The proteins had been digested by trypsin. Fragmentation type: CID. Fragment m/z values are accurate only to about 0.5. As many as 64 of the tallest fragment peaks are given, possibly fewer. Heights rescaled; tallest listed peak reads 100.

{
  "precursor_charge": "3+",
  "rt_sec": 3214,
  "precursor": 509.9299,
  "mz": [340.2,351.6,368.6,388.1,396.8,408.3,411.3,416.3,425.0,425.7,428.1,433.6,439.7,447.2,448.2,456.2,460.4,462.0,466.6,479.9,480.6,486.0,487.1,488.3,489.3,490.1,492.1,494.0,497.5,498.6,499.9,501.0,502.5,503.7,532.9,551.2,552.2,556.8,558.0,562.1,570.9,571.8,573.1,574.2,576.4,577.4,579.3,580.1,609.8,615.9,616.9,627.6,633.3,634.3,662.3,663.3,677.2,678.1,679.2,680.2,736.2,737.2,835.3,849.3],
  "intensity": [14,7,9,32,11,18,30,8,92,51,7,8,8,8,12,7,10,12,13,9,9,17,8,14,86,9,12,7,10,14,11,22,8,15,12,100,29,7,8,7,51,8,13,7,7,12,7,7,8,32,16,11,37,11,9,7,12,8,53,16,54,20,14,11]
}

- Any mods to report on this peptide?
  No, none to report.

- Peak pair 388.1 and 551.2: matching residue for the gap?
  The difference is 163.1, which corresponds to tyrosine (Y), residue mass 163.1.

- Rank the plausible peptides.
  RESIFCIQYNVR
Probability correct: 0.99

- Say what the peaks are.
  y3 at 388.1, y4 at 551.2, y5 at 679.2, y6^2 at 396.8, y7^2 at 448.2, b5 at 633.3, b6 at 736.2, b6^2 at 368.6, b7 at 849.3, b7^2 at 425.0, b8^2 at 489.3, b9^2 at 570.9, b10^2 at 627.6, b11^2 or y11-H2O^2 at 677.2, y4 M+1 at 552.2, b5 M+1 at 634.3, y5 M+1 at 680.2, b6 M+1 at 737.2

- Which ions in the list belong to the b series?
  b5, b6, b7, b8, b9 and b10.